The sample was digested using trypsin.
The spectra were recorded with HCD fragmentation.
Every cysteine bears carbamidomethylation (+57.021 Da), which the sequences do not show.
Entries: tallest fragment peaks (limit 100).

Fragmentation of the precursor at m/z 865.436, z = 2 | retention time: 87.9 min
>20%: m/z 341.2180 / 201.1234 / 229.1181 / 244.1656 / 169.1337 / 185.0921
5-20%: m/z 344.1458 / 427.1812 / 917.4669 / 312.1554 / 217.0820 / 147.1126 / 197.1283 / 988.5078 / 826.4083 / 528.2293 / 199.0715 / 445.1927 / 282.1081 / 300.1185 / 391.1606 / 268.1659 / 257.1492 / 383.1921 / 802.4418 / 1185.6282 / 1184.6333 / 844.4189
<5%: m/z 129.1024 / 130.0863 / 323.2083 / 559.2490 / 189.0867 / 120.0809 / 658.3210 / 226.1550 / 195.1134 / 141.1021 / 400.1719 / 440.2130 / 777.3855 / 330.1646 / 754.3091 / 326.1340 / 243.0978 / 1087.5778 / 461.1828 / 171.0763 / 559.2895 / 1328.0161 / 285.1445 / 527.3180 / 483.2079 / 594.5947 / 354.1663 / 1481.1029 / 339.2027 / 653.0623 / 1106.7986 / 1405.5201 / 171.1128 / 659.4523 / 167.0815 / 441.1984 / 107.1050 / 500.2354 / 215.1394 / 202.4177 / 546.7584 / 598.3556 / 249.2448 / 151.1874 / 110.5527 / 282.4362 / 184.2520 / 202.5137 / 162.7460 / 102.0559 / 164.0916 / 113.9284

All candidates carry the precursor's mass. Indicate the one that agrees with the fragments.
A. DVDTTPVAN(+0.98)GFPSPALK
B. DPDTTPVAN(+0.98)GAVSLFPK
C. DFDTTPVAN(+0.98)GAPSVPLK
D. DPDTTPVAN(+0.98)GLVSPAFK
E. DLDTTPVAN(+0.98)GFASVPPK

Select E (DLDTTPVAN(+0.98)GFASVPPK). Tally of matched b and y ions: 1 for A, 2 for B, 1 for C, 1 for D and 13 for E.

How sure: very high
Explained peaks:
- y1, 147.1126
- y2, 244.1656
- y3, 341.2180
- y5, 527.3180
- y6, 598.3556
- y8, 802.4418
- y9, 917.4669
- y10, 988.5078
- y11, 1087.5778
- y12, 1184.6333
- b2, 229.1181
- b3, 344.1458
- b4, 445.1927
- y1-H2O, 129.1024
- y1-NH3, 130.0863
- y2-H2O, 226.1550
- y3-H2O, 323.2083
- b3-H2O, 326.1340
- b4-H2O, 427.1812
- b5-H2O, 528.2293
- a2, 201.1234
- internal PV-CO, 169.1337
- internal VA, 171.1128
- internal DT-CO, 189.0867
- internal PP, 195.1134
- internal PV, 197.1283
- internal DT-H2O, 199.0715
- internal DT, 217.0820
- internal PVA, 268.1659
- internal LDT-H2O, 312.1554
- internal LDT, 330.1646
- internal PVAN(+0.98), 383.1921
- internal AN(+0.98)GF, 391.1606
- internal PVAN(+0.98)G, 440.2130
- imm. F, 120.0809
- y12 iso1, 1185.6282